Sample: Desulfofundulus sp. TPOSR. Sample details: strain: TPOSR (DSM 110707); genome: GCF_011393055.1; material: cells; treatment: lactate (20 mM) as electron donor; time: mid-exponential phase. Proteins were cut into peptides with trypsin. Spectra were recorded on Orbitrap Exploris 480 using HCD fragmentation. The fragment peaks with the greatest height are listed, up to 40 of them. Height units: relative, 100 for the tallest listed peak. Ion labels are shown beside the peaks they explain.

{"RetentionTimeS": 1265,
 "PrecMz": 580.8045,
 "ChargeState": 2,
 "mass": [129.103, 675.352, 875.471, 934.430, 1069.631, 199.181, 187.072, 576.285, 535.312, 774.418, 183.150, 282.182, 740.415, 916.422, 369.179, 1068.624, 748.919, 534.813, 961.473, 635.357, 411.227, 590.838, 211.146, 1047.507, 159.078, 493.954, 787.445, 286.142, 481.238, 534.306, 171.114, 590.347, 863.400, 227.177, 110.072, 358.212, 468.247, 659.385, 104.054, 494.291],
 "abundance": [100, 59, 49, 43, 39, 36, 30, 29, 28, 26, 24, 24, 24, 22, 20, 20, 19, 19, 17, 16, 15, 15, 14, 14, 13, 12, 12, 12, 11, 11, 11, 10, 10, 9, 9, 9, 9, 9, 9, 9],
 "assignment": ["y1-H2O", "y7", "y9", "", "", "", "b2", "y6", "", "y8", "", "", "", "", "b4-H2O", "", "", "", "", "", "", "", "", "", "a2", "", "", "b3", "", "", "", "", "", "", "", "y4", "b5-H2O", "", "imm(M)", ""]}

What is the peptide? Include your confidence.
1. GEVTVVSMGGPK | very high, 99%

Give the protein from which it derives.
Electron transfer flavoprotein domain-containing protein (SAMN02745219_02362, A0A1M6IM35, Desulfofundulus thermosubterraneus), residues 54 to 65; number of other genes with the same peptide: 3.